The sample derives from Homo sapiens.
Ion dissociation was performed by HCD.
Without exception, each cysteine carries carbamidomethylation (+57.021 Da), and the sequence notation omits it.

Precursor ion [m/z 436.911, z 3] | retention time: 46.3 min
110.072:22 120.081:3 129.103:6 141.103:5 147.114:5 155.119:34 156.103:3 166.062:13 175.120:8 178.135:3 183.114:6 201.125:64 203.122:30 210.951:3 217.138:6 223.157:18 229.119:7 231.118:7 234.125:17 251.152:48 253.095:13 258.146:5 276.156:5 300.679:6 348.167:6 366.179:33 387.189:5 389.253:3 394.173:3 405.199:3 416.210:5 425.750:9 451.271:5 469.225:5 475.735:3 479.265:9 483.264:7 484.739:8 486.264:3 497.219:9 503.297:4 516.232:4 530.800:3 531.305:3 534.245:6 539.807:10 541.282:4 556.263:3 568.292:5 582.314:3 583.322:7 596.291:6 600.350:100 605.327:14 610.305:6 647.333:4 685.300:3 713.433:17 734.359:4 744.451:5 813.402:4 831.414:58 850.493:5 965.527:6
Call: VMIDHIPNTIR (99%)
Monoisotopic mass: 1307.7020 Da | Intensity explained: 44% | Source protein: tRNA (32-2'-O)-methyltransferase regulator THADA (THADA, Q6YHU6)
Ions assigned: y5+ (600.35); int. IDH (366.18); a2+ (203.12); imm. H (110.07); y6+ (713.43); y10++ (605.33); y9++ (539.81); int. MIDH (497.22); int. IDHI (479.27); y7++ (425.75); y1+ (175.12); b2+ (231.12); y8++ (483.26); y5-NH3+ (583.32); b5+ (596.29); y5++ (300.68); y8+ (965.53); y7+ (850.49); a5+ (568.29); y4+ (503.30); y3+ (389.25); y9-H2O++ isotope (531.31); y9-H2O++ (530.80)